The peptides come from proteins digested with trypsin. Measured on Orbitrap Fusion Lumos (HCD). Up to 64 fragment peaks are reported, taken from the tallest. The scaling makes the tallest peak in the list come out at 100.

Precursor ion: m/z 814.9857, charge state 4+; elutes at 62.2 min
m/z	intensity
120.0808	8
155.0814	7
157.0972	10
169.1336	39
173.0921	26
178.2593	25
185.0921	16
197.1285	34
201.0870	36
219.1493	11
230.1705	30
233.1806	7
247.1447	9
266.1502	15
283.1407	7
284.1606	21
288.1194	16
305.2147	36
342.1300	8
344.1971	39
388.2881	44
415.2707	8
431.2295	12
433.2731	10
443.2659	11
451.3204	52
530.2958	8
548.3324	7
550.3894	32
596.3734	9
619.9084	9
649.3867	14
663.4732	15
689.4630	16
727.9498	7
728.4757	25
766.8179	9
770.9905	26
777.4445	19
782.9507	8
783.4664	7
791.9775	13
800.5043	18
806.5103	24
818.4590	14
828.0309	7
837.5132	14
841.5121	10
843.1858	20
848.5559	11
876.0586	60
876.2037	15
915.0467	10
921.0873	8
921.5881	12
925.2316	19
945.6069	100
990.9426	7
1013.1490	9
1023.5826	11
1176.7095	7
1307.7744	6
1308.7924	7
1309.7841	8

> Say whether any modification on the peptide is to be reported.
Yes, as follows: a TMTpro tag on K11, a TMTpro tag on K15 and a TMTpro tag on K21.

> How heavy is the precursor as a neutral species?
It comes to 3255.914 Da, via (m/z − 1.00728) × 4.

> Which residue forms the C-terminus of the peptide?
That is lysine (K).

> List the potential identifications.
AESPVFVQTDK(+304.21)PIYK(+304.21)PGQIVK(+304.21), secure

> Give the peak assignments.
* 451.3204 = y1
* 550.3894 = y2
* 663.4732 = y3
* 848.5559 = y5
* 945.6069 = y6
* 689.4630 = y7^2+
* 770.9905 = y8^2+
* 876.0586 = y10^2+
* 728.4757 = y11^3+
* 766.8179 = y12^3+
* 800.5043 = y13^3+
* 843.1858 = y14^3+
* 876.2037 = y15^3+
* 925.2316 = y16^3+
* 201.0870 = b2
* 288.1194 = b3
* 173.0921 = a2
* 155.0814 = int(PG)
* 157.0972 = int(SP-CO)
* 169.1336 = int(PV-CO)
* 185.0921 = int(SP)
* 197.1285 = int(PV)
* 219.1493 = int(VF-CO)
* 247.1447 = int(VF)
* 266.1502 = int(SPV-H2O)
* 283.1407 = int(PGQ)
* 284.1606 = int(SPV)
* 344.1971 = int(PVF)
* 431.2295 = int(SPVF)
* 443.2659 = int(PVFV)
* 596.3734 = int(YK(+304.21))
* 649.3867 = int(TDK(+304.21))
* 777.4445 = int(QTDK(+304.21))
* 806.5103 = int(K(+304.21)PIY)
* 120.0808 = Imm-F
* 305.2147 = cleaved tag

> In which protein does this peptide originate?
Pregnancy zone protein (Pzp, Q61838), residues 123 to 143 (other genes whose proteins hold it: 1).